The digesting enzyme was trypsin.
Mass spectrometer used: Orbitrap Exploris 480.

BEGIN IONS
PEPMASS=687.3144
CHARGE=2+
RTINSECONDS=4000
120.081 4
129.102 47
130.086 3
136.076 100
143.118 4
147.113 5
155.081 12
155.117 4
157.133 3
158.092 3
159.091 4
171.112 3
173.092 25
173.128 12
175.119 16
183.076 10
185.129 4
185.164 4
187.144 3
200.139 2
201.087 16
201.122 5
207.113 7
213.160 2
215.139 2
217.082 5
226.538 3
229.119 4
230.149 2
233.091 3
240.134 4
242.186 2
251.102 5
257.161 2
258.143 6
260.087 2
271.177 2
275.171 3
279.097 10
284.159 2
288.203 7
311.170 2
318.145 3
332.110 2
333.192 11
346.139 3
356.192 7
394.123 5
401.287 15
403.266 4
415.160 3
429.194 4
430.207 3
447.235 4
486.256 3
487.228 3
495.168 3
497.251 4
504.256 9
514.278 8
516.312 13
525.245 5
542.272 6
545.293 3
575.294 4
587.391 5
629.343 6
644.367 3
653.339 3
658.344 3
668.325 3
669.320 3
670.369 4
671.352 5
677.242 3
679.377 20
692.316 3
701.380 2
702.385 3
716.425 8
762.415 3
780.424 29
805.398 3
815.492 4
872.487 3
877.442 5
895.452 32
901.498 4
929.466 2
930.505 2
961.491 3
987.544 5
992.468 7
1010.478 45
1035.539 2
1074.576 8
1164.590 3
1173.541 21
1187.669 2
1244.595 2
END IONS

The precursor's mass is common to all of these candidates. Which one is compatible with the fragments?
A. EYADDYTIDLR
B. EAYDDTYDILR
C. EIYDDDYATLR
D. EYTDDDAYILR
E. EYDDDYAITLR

B - EAYDDTYDILR. Ion types: b and y; matched: 7 for A, 10 for B, 3 for C, 4 for D and 3 for E.

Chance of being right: 99%
Peak annotations: immonium Y = 136.076; y8 = 1010.478; y7 = 895.452; y6 = 780.424; a2 = 173.092; y9 = 1173.541; y5 = 679.377; b2 = 201.087; y1 = 175.119; y3 = 401.287; y4 = 516.312; internal-YD = 279.097; b2-H2O = 183.076; y2 = 288.203; y8-H2O = 992.468; internal-YD-CO = 251.102; internal-YDD = 394.123; internal-DI-CO = 201.122; y7-H2O = 877.442; internal-DT = 217.082; internal-DI = 229.119; b3-H2O = 346.139; b6-H2O = 677.242; internal-YDDT = 495.168; y1-NH3 = 158.092; y6-H2O = 762.415; y2-NH3 = 271.177; internal-DDT = 332.110